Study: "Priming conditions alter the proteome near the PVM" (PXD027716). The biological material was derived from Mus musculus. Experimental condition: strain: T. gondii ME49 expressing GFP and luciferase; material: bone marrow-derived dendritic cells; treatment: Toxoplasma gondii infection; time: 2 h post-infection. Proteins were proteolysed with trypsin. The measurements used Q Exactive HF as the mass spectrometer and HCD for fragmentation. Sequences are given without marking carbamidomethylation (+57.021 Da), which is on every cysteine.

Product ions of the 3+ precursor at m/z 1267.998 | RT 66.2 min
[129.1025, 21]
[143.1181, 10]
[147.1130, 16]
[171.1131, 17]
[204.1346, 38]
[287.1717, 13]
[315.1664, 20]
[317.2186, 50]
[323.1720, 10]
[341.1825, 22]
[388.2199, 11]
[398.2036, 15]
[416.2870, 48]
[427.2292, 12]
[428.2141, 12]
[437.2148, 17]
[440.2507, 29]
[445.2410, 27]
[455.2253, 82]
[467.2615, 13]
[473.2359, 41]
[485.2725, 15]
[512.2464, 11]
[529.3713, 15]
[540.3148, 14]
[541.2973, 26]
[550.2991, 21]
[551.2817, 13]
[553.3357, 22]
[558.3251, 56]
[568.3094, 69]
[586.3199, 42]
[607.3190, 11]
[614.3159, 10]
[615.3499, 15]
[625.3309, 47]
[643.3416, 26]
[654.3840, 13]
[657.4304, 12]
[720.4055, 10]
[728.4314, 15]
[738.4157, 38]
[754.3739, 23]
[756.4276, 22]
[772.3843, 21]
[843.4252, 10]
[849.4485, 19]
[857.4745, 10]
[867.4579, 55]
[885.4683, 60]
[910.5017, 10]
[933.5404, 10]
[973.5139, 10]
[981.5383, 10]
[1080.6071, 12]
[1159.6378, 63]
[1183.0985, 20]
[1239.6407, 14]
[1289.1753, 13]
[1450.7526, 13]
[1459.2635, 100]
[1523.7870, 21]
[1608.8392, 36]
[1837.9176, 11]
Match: IGTSGGIGLEPGSVVITQQAVNECFKPEFEQIVLGK [99%]
Mods: only the fixed ones
Chemical formula: C169H273N43O54S
Theoretical neutral mass: 3800.9659 Da
Matched intensity: 79%
Backbone bonds with an ion: 18 of 35
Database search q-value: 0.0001
Peaks accounted for: y1-18 at 129.1025 | a2 at 143.1181 | y1 at 147.1130 | b2 at 171.1131 | y2 at 204.1346 | int. SGGI at 315.1664 | y3 at 317.2186 | b4-18 at 341.1825 | b5-18 at 398.2036 | y4 at 416.2870 | int. QQAV at 427.2292 | int. PGSVV at 440.2507 | a6 at 445.2410 | b6-18 at 455.2253 | b6 at 473.2359 | y5 at 529.3713 | int. PGSVVI at 553.3357 | a7 at 558.3251 | b7-18 at 568.3094 | b7 at 586.3199 | a8 at 615.3499 | b8-18 at 625.3309 | b8 at 643.3416 | y6 at 657.4304 | a9 at 728.4314 | b9-18 at 738.4157 | b9 at 756.4276 | a10 at 857.4745 | b10-18 at 867.4579 | b10 at 885.4683 | y8 at 933.5404 | y10 at 1159.6378 | y20^2 at 1183.0985 | y21^2 at 1239.6407 | y22^2 at 1289.1753 | y26-17^2 at 1450.7526 | y26^2 at 1459.2635 | y27^2 at 1523.7870 | y29^2 at 1608.8392 | y15 at 1837.9176